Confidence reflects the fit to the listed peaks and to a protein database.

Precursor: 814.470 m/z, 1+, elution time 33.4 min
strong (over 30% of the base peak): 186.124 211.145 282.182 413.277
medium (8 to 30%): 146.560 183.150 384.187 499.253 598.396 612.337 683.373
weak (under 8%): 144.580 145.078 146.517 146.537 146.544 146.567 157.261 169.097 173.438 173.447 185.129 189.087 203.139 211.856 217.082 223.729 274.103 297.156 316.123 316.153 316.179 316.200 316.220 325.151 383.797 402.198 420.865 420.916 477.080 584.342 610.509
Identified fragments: y_2-H2O = 185.129; a_2 = 189.087; y_2 = 203.139; b_2 = 217.082; b_3 = 274.103; internal-PLA = 282.182; y_3 = 316.220; b_4-H2O = 384.187; b_4 = 402.198; y_4 = 413.277; b_5 = 499.253; a_6 = 584.342; y_6 = 598.396; b_6 = 612.337; b_7 = 683.373
Best hit: SEGKPLAI - confident, 99%
Explained intensity: 41%
Cleavages seen: 6 of 7
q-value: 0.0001
Protein: Zinc finger protein 74 (ZNF74, Q16587)
Organism: Homo sapiens
Order not fixed by the main ion series: S1-E2

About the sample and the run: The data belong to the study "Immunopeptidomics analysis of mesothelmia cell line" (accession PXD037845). The origin of the sample is Homo sapiens. Prep note: protease digestion skipped. Measured on Orbitrap Fusion.